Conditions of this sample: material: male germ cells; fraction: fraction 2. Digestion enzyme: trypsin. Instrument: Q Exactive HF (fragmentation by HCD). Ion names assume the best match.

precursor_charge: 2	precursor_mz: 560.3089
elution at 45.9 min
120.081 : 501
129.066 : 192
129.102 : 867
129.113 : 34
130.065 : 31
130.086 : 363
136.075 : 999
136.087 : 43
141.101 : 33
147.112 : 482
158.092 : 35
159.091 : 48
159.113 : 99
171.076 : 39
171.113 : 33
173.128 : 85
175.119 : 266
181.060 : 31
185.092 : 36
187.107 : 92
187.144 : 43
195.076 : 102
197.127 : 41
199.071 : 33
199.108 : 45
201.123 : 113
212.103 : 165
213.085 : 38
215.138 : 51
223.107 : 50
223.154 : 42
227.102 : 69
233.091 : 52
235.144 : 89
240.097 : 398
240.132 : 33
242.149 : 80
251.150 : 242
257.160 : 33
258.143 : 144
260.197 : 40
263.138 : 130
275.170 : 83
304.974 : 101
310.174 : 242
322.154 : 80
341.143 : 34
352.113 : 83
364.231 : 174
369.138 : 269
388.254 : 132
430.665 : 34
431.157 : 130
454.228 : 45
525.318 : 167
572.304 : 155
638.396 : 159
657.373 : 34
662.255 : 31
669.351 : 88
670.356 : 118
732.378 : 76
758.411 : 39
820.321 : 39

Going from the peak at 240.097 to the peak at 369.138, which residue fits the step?
For a gap of 129.041, the match is glutamate (E), with residue mass 129.043.

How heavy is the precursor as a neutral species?
1118.603 Da, i.e. (m/z − 1.00728) × 2.

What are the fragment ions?
147.112 is y(1), 275.170 is y(2), 388.254 is y(3), 525.318 is y(4), 638.396 is y(5), 240.097 is b(2), 369.138 is b(3), 129.102 is y(1)-H2O, 130.086 is y(1)-NH3, 257.160 is y(2)-H2O, 258.143 is y(2)-NH3, 352.113 is b(3)-NH3, 212.103 is a(2), 341.143 is a(3), 364.231 is IIH internal

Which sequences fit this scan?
{"[Gln->pyro-Glu]-QQEIIHLQK": "99%"}

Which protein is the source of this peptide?
GRIP and coiled-coil domain-containing protein 2 (Gcc2, Q8CHG3), residues 212 to 220.